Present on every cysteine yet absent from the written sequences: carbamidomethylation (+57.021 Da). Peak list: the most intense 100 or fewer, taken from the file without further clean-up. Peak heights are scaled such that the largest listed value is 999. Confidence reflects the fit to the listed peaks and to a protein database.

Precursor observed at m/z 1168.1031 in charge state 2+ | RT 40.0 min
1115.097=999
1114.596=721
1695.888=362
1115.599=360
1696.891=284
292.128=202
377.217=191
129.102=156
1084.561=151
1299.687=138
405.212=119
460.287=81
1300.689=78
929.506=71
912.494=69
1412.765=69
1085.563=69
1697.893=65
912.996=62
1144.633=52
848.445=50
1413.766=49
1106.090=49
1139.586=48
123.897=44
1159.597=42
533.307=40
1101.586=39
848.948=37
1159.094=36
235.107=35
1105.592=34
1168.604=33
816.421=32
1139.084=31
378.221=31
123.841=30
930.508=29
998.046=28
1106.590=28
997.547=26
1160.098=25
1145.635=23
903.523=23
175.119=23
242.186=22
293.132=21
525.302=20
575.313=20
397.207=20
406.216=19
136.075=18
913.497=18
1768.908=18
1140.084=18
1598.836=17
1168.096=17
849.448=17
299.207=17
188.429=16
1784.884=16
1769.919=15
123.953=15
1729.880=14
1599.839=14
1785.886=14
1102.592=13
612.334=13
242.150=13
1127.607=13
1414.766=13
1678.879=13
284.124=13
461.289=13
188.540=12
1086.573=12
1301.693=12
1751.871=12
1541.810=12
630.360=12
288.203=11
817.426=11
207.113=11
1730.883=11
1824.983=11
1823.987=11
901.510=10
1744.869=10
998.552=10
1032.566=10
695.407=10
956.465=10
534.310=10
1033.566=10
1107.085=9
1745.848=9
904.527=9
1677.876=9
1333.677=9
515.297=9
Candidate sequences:
  YAGLKPGELP[+15.9949]TCESLKDTIAR, moderate
Peaks accounted for: imm. Y 136.075, y1 175.119, a2 207.113, b2 235.107, internal AGL 242.150, internal PGE 284.124, b3 292.128, b3+i 293.132, internal GLK 299.207, a4 377.217, a4+i 378.221, internal PGEL 397.207, b4 405.212, b4+i 406.216, y4 460.287, y4+i 461.289, b5-H2O 515.297, b5 533.307, b5+i 534.310, y5 575.313, b6 630.360, b8 816.421, b8+i 817.426, a9 901.510, y8 903.523, y8+i 904.527, b9 929.506, b9+i 930.508, y9 1032.566, y9+i 1033.566, precursor-H2O²⁺ 1159.094, precursor-H2O²⁺+i 1159.597, precursor-H2O²⁺+2i 1160.098, precursor²⁺ 1168.096, precursor²⁺+i 1168.604, y16-H2O 1784.884, y16-H2O+i 1785.886

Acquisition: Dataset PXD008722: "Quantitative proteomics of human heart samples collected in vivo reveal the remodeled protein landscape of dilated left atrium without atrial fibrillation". The sample analysed here came from Homo sapiens. Sample details: material: right atrium biopsy; clinical group: mitral valve regurgitation; fraction: 12. Proteolytic enzyme: trypsin. MS/MS on Q Exactive, fragmentation by HCD.